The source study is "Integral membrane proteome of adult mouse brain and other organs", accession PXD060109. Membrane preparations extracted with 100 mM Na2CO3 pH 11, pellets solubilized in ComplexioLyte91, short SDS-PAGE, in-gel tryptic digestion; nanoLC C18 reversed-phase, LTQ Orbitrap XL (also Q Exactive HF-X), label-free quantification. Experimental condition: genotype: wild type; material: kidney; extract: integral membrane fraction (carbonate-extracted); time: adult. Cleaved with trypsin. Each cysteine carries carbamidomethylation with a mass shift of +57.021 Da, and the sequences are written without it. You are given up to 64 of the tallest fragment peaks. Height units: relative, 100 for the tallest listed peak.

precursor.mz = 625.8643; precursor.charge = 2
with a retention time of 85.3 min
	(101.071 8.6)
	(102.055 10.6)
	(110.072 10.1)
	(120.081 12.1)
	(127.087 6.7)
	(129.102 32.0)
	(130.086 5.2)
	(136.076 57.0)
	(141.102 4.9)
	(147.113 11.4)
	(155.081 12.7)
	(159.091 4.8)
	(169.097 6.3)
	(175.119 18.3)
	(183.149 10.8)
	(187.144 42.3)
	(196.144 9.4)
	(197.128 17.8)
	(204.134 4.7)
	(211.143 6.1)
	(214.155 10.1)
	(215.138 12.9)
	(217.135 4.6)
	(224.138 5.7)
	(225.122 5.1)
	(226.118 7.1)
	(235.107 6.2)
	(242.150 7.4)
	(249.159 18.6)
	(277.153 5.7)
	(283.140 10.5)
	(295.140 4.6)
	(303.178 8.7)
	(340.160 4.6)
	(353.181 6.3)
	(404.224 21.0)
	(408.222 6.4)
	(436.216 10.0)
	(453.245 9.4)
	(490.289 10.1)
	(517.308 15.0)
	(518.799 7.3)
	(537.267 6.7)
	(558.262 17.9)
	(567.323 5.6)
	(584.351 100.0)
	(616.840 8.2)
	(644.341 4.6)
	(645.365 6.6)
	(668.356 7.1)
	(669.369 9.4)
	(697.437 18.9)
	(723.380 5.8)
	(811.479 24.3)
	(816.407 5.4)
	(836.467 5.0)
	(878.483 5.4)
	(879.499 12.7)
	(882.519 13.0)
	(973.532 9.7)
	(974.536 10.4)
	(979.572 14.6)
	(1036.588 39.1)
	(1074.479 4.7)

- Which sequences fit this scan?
  TLGPANLPLAQR, 99%

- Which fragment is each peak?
    101.071 immonium Q
  127.087 internal-GP-CO
  141.102 internal-PA-CO
  155.081 internal-GP
  169.097 internal-PA
  175.119 y1+
  183.149 internal-LP-CO
  187.144 a2+
  197.128 b2-H2O+
  211.143 internal-LP
  215.138 b2+
  226.118 internal-GPA
  283.140 internal-PAN
  303.178 y2+
  340.160 internal-GPAN
  490.289 y9++
  518.799 y10++
  537.267 b6-NH3+
  567.323 y5-NH3+
  584.351 y5+
  697.437 y6+
  811.479 y7+
  882.519 y8+
  979.572 y9+
  1036.588 y10+

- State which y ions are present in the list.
  y1, y2, y5, y6, y7, y8, y9 and y10.